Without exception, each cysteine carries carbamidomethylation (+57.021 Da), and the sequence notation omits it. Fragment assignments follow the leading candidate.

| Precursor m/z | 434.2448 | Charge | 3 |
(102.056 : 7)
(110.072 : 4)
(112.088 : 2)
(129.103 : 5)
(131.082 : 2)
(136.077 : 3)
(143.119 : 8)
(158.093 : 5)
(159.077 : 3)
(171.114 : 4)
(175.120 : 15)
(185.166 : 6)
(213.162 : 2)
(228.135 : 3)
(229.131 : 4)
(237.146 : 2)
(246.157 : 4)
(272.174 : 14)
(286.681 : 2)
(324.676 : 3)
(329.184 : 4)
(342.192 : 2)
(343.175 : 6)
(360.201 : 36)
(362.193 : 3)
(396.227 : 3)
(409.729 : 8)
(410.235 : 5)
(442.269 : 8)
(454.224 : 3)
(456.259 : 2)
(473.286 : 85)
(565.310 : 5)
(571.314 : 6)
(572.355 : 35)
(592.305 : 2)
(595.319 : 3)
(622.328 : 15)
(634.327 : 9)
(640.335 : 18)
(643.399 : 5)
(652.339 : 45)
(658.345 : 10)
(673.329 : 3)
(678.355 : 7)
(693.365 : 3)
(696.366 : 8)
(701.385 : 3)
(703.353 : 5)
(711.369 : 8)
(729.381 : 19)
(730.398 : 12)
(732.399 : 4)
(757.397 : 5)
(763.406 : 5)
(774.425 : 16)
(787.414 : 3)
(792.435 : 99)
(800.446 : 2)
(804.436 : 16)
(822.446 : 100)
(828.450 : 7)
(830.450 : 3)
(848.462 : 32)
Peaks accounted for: 175.120 is y1 +R; 246.157 is y2 +A; 360.201 is y3 +N; 473.286 is y4 +L; 237.146 is y4^2; 572.355 is y5 +V; 286.681 is y5^2; 329.184 is b3 +KAE; 442.269 is b4 +L; 571.314 is b5 +E; 658.345 is b6 +S; 729.381 is b7 +A; 828.450 is b8 +V; 158.093 is y1-NH3; 229.131 is y2-NH3; 342.192 is y3-H2O; 343.175 is y3-NH3; 456.259 is y4-NH3; 640.335 is b6-H2O; 711.369 is b7-H2O; 701.385 is a7; 102.056 is immonium E; 112.088 is immonium R-NH3
First choice: KAELESAVLNAR, probability 99%
Modified residues: none
Elemental formula: C55H97N17O19
Calculated mass: 1299.7147 Da
Mass error: -1.6 ppm
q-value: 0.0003
Source protein: Phenylalanine--tRNA ligase alpha subunit (pheS, A0A7H8UI99)
Protein positions: 75-86
Protein's organism: Enterobacter cloacae
Precursor neutral mass: 1299.713 Da

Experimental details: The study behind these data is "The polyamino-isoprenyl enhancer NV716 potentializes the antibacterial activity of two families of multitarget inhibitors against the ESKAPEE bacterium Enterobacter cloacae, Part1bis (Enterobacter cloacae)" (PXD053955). Organism of origin: Enterobacter cloacae. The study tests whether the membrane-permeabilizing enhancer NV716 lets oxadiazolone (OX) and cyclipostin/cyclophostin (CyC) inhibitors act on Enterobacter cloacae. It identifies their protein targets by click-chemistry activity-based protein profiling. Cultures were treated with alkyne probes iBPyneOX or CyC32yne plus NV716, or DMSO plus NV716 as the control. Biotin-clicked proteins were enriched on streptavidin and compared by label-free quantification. Conditions of this sample: strain: ATCC 23355; material: cell lysate; extract: streptavidin enrichment of click-labelled proteins. Proteins were proteolysed with trypsin. Acquired on Q Exactive Plus. These are deconvoluted peaks, so an ion of higher charge, the precursor included, can appear at its 1+ m/z.